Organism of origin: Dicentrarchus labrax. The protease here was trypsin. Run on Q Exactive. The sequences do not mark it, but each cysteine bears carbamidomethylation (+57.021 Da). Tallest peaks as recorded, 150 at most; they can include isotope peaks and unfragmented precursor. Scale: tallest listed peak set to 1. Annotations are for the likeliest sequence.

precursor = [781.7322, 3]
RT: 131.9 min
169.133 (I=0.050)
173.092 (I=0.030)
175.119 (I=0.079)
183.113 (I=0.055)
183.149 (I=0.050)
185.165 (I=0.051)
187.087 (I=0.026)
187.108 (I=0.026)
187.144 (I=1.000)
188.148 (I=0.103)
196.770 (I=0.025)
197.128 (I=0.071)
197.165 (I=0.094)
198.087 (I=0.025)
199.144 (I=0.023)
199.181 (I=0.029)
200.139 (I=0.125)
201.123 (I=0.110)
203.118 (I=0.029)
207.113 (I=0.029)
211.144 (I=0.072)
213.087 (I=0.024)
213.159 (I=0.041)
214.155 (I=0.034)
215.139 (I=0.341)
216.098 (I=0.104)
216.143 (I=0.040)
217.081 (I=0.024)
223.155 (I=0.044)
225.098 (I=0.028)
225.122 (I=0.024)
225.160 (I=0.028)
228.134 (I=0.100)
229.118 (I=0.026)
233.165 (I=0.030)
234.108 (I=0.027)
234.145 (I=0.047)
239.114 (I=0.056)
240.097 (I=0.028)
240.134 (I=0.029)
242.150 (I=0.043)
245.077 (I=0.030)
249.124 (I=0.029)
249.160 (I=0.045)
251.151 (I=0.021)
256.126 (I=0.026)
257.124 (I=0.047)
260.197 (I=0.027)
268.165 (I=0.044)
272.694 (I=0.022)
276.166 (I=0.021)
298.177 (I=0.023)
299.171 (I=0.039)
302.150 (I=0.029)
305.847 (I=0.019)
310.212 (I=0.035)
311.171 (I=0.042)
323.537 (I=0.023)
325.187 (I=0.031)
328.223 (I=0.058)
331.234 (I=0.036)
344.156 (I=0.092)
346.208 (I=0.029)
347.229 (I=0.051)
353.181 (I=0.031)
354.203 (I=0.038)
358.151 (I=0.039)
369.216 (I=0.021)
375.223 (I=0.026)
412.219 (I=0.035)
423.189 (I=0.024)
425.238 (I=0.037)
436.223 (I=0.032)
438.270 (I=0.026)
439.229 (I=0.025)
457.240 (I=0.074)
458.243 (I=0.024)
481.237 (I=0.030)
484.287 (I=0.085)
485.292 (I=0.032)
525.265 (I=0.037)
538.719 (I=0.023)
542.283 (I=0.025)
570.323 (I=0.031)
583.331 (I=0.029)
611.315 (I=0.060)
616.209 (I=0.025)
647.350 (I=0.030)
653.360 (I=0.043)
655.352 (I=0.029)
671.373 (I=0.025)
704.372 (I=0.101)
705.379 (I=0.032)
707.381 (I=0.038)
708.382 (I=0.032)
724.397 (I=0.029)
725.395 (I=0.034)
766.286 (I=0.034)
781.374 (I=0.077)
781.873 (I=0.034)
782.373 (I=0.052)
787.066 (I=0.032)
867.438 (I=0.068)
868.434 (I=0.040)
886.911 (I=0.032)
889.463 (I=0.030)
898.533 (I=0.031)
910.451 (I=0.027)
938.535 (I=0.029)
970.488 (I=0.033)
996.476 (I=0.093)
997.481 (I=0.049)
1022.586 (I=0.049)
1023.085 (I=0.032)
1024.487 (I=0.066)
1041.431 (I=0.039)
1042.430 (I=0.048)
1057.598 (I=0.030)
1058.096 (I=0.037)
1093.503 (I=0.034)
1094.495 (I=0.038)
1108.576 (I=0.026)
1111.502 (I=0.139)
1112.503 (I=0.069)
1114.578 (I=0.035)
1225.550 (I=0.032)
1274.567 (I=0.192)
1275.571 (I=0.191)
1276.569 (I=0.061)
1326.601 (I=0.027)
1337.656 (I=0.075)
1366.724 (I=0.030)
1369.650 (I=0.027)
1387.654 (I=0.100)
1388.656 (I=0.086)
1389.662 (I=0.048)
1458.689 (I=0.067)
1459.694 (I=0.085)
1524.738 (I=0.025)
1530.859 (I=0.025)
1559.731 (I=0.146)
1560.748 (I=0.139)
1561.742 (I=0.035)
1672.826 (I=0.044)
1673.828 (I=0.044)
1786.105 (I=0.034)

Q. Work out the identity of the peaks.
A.
y2	234.145
y3	347.229
y4	484.287
y5	647.350
y6	704.372
y7	867.438
y8	996.476
y9	1111.502
y10	1274.567
y11	1387.654
y12	1458.689
y13	1559.731
y14	1672.826
b2	215.139
b3	328.223
b6	671.373
y9-H2O	1093.503
y11-H2O	1369.650
b2-H2O	197.128
b3-H2O	310.212
b6-H2O	653.360
b9-H2O	938.535
a2	187.144
internal TA	173.092
internal LS-H2O	183.113
internal SQ-H2O	198.087
internal LS	201.123
internal QL-CO	214.155
internal SQ	216.098
internal DE-CO	217.081
internal HI-CO	223.155
internal QL	242.150
internal DE	245.077
internal HI	251.151
internal QQ	257.124
internal SQQ	344.156
internal GYH	358.151
internal LSQQ	457.240
a2 13C	188.148
b2 13C	216.143
internal LSQQ 13C	458.243
y4 13C	485.292
y6 13C	705.379
y7 13C	868.434
y8 13C	997.481
y9 13C	1112.503
y10 13C	1275.571
y10 13C2	1276.569
y11 13C	1388.656
y11 13C2	1389.662
y12 13C	1459.694
y13 13C	1560.748
y13 13C2	1561.742
y14 13C	1673.828

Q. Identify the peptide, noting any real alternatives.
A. TILSQQLTAIYDEYGYHISK
Certainty: 99%

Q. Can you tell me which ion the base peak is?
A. Ion a2 is the peak at m/z 187.144: the first 2 residues (TI), charge 1+, minus CO.

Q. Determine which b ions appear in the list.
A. b2, b3 and b6.

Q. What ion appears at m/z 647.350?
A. At m/z 647.350: y5, corresponding to the last 5 residues (YHISK), charge 1+.

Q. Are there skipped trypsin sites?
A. Zero missed sites.